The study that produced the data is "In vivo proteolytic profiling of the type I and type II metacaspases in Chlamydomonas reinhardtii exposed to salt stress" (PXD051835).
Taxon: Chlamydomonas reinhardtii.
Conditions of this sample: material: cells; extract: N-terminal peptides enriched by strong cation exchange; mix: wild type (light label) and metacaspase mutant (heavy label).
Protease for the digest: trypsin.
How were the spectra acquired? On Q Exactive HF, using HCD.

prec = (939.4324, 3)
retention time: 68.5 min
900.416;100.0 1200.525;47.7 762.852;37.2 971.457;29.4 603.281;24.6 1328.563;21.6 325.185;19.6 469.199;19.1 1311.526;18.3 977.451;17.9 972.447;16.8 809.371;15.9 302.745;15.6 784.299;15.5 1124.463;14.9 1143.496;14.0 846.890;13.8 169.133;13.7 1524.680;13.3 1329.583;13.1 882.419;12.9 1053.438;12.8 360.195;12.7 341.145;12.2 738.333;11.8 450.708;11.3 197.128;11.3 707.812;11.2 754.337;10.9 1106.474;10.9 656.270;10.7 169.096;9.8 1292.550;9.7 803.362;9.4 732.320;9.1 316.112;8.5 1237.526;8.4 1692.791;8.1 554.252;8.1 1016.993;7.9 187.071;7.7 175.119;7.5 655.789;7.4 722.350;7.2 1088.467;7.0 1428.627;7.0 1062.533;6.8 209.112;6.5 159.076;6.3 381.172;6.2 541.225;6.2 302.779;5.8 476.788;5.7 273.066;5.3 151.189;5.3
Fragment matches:
* 175.119 = y1
* 360.195 = y3
* 603.281 = y6
* 732.320 = y7
* 803.362 = y8
* 900.416 = y9
* 450.708 = y9(2+)
* 971.457 = y10
* 1143.496 = y12
* 1200.525 = y13
* 1328.563 = y14
* 1524.680 = y16
* 762.852 = y16(2+)
* 1692.791 = y18
* 846.890 = y18(2+)
* 882.419 = y19(2+)
* 1016.993 = y22(2+)
* 187.071 = b2
* 316.112 = b3
* 541.225 = b6
* 784.299 = b8
* 1053.438 = b11
* 1124.463 = b12
* 1292.550 = b14
* 1311.526 = y14-17
* 655.789 = y14-18(2+)
* 656.270 = y14-17(2+)
* 754.337 = y16-17(2+)
* 1106.474 = b12-18
* 159.076 = a2
* 169.096 = int(PA)
* 169.133 = int(PV-28)
* 197.128 = int(PV)
* 325.185 = int(PVQ)
* 341.145 = int(DQP)
* 469.199 = int(PAGDQ)
* 554.252 = int(PVQGGD)
Best hit: DAEPAGDQPTAAPAPVQGGDAPAEGGEGQR [firm]
Monoisotopic mass: 2815.2645 Da; Error: +3.9 ppm; Explained intensity: 78%; Bonds covered: 17 of 29; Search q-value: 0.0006; Observed mass: 2815.275 Da; Stretches of unproven order: D1-A2, P4-G6, D7-Q8, P9-A11, P13-A14, P15-V16, G19-D20, G25-E27, G28-Q29